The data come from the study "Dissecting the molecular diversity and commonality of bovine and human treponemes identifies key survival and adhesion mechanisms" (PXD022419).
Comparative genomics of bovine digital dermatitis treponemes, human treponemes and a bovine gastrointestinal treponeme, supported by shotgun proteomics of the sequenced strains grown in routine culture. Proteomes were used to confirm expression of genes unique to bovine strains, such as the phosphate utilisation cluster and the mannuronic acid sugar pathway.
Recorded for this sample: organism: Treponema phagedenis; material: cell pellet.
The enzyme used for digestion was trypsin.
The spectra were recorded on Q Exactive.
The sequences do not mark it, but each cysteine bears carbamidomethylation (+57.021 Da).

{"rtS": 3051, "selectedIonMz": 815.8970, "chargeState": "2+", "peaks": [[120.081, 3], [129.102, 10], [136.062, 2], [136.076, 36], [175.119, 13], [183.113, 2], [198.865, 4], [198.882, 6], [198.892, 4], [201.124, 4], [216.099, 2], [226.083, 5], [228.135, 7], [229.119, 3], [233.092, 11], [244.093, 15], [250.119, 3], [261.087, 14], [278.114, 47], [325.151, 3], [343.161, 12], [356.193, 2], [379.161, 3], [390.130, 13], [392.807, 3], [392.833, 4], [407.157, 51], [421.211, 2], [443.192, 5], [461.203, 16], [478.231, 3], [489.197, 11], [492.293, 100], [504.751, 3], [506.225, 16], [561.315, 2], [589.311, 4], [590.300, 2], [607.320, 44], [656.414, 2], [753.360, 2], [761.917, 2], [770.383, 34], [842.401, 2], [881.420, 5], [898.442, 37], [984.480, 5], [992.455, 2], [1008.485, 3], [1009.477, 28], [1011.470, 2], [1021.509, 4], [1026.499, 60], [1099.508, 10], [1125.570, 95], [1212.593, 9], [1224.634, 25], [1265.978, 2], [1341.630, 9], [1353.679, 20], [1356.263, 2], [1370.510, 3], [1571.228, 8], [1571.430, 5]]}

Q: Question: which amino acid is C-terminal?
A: Arginine (R)

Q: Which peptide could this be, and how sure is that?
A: YNEVVQQYN[+0.9840]GFIR, confident

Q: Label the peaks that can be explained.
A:
* 120.081 = Imm-F
* 136.076 = Imm-Y
* 175.119 = y1+
* 201.124 = int EV-CO
* 216.099 = int NE-CO
* 226.083 = int NE-H2O
* 228.135 = int VQ
* 229.119 = int EV
* 244.093 = int NE
* 250.119 = a2+
* 261.087 = b2-NH3+
* 278.114 = b2+
* 325.151 = int NEV-H2O
* 343.161 = int NEV
* 356.193 = int VQQ
* 379.161 = a3+
* 390.130 = b3-NH3+
* 407.157 = b3+
* 478.231 = a4+
* 489.197 = b4-NH3+
* 492.293 = y4+
* 506.225 = b4+
* 590.300 = y5-NH3+
* 607.320 = y5+
* 753.360 = y6-NH3+
* 770.383 = y6+
* 881.420 = y7-NH3+
* 898.442 = y7+
* 1009.477 = y8-NH3+
* 1026.499 = y8+
* 1125.570 = y9+
* 1224.634 = y10+
* 1353.679 = y11+

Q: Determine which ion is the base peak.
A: m/z 492.293 is identified as y4+, representing the last 4 residues (GFIR), charge 1+.

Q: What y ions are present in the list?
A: y1, y4, y5, y6, y7, y8, y9, y10 and y11.

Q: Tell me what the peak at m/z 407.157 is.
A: m/z 407.157 is assigned as b3+, that is, the first 3 residues (YNE), charge 1+.